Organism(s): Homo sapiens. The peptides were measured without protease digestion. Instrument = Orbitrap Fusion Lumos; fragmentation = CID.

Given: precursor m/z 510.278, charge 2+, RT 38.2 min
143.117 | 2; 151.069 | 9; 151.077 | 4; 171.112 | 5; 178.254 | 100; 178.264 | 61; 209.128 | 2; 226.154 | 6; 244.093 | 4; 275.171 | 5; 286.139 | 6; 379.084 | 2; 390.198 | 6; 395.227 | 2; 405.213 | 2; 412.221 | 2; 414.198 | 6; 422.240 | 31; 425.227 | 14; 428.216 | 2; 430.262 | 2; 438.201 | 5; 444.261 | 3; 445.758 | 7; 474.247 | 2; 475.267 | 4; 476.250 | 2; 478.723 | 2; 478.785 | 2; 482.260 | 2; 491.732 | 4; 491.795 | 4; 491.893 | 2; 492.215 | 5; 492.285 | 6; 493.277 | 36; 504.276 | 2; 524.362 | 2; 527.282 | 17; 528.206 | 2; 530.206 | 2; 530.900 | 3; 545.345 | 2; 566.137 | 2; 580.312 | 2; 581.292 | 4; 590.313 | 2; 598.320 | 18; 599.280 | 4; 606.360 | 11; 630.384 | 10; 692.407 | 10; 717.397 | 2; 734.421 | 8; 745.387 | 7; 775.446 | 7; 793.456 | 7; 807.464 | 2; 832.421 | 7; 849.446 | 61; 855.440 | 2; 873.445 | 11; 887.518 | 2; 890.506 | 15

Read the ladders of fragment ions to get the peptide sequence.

Precursor: m/z 510.278; charge: 2+; neutral mass: 1018.541 Da.

y ladder, starting at 19.018 for water plus a proton, read from the C-terminus:
y2 275.171: +256.153 = a gap (could be K + Q, in either order)
y3 422.240: +147.069 = F
y4 493.277: +71.037 = A
y5 606.360: +113.083 = L/I
y6 734.421: +128.061 = Q
y7 849.446: +115.025 = D
Going from the last y ion to the whole peptide (MH+): 170.10 = a gap (could be A + V, or G + L/I, in either order)

Stepping through the b ions from the N-terminus, beginning from a proton (1.007):
b2 171.112: +170.105 = a gap (could be A + V, or G + L/I, in either order)
b3 286.139: +115.027 = D
b4 414.198: +128.059 = Q
b5 527.282: +113.084 = L/I
b6 598.320: +71.038 = A
b7 745.387: +147.067 = F
b8 873.445: +128.058 = Q
Beyond the last b ion, up to the whole peptide (MH+, less water): 128.09 = K

Putting the steps together: <170.105>DQLAFQK. This is not a full sequence. Mass does not tell L from I, so L stands for either.

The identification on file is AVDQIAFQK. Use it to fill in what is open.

AV accounts for the 170.105 gap (calc. 170.106).
The whole peptide comes to 1018.545 Da, against 1018.541 measured.

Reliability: near certain, 99%
Labelled peaks: 143.117: a(2), 171.112: b(2), 244.093: int DQ, 275.171: y(2), 286.139: b(3), 405.213: y(3)-NH3, 414.198: b(4), 422.240: y(3), 425.227: y(7)²⁺, 428.216: int DQIA, 475.267: y(4)-H2O, 476.250: y(4)-NH3, 493.277: y(4), 527.282: b(5), 580.312: b(6)-H2O, 581.292: b(6)-NH3, 598.320: b(6), 606.360: y(5), 717.397: y(6)-NH3, 734.421: y(6), 745.387: b(7), 832.421: y(7)-NH3, 849.446: y(7), 855.440: b(8)-H2O, 873.445: b(8)